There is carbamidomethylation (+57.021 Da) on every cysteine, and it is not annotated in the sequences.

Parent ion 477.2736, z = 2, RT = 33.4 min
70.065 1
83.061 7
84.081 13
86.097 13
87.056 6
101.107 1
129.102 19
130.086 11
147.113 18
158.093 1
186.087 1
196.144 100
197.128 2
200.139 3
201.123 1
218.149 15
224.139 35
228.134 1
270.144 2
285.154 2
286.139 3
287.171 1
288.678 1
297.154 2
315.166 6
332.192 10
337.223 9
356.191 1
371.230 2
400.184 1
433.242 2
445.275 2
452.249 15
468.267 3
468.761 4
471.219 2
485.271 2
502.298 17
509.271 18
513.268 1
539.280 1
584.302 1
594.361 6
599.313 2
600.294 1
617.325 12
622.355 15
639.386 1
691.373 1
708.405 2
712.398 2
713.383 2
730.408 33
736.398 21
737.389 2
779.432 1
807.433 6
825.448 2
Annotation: nothing assigned
Leading candidate: no confident match
Measured neutral mass: 952.533 Da

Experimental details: The biological material was derived from Sordaria macrospora. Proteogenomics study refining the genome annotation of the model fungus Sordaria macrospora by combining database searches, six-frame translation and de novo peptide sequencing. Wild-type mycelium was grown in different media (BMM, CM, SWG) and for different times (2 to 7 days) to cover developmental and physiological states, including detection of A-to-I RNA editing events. Sample details: strain: R19027 (wild type); genotype: wild type; genome: PRJNA391581; material: mycelium; time: 7 days; medium: BMM liquid medium; method: trypsin digestion, pH 8. The proteins had been digested by trypsin.